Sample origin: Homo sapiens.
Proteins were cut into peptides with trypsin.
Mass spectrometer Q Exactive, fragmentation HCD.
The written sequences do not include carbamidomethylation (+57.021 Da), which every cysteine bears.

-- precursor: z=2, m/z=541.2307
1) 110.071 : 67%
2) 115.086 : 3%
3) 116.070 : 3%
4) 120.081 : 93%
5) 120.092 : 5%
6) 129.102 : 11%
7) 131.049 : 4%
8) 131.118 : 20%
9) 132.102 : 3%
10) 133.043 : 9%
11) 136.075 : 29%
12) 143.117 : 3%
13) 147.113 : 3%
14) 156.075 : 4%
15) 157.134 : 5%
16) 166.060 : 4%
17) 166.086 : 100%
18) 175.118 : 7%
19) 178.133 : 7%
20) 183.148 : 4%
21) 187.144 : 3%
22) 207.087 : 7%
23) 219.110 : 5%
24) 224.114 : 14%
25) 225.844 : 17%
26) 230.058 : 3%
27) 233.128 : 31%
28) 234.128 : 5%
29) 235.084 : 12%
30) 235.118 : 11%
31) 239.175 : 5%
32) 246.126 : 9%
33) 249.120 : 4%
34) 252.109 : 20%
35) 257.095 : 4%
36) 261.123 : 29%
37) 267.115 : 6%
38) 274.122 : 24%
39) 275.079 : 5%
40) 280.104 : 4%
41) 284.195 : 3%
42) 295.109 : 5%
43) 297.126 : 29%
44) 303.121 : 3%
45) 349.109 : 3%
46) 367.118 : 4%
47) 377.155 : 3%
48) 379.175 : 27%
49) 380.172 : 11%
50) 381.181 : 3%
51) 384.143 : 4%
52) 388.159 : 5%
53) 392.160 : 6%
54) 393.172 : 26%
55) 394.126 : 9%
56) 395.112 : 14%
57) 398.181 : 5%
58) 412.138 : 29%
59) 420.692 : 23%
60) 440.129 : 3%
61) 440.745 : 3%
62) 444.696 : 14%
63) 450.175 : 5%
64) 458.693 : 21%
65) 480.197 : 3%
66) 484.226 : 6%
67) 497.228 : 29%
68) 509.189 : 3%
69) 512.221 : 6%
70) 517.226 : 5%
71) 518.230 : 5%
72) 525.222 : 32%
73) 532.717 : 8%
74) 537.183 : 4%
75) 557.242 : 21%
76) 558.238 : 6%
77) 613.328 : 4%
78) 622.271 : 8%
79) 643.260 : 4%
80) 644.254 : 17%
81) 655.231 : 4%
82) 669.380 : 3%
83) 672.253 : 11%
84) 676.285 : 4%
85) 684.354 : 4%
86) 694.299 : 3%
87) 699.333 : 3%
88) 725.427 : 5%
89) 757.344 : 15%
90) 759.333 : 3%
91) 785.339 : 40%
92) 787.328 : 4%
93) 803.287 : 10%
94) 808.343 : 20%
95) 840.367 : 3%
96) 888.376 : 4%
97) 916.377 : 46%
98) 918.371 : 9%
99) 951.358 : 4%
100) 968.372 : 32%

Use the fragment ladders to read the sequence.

With a charge of 2+, the precursor at m/z 541.2307 amounts to 1080.447 Da as a neutral molecule.

y ions in order from the C-terminus, measured from water plus a proton (19.018):
y1 166.086: +147.068 = F
y2 297.126: +131.040 = M
y4 557.242: +260.116 = tentatively L/I + M(+15.99), or P + Y, order unknown
y5 694.299: +137.057 = H
y6 808.343: +114.044 = N
y7 968.372: +160.029 = C(+57.02)
From the last y ion up to MH+: 113.08 = L/I

We read the b series from the N-terminus, starting from a proton (1.007):
b2 274.122: +273.115 = tentatively C(+57.02) + L/I, or S + W, order unknown
b4 525.222: +251.100 = tentatively H + N, order unknown
b5 622.271: +97.049 = P
b6 785.339: +163.068 = Y
b7 916.377: +131.038 = M
Delta (MH+ - H2O - last b): 147.07 = F

matched_peptide = ICNHPYMF; calculated_mass = 1080.452 Da. The ladders do not distinguish L from I.

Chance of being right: 0.99
Assigned peaks: 166.09: y1, 120.08: F immonium, 110.07: H immonium, 916.38: b7, 785.34: b6, 968.37: y7, 525.22: b4, 233.13: int(PY-28), 497.23: a4, 412.14: int(CNH), 261.12: int(PY), 297.13: y2, 136.08: Y immonium, 393.17: b6^2, 274.12: b2, 557.24: y4, 458.69: b7^2, 808.34: y6, 252.11: int(NH), 757.34: a6, 224.11: int(NH-28), 235.12: int(HP), 133.04: C(cam) immonium, 246.13: a2, 622.27: b5, 532.72: precursor-17^2, 392.16: int(PYM), 267.12: int(YM-28), 512.22: int(NHPY), 398.18: int(HPY), 275.08: int(CN), 450.18: b7-17^2, 234.13: int(PY-28) isotope, 295.11: int(YM), 509.19: int(CNHP), 694.30: y5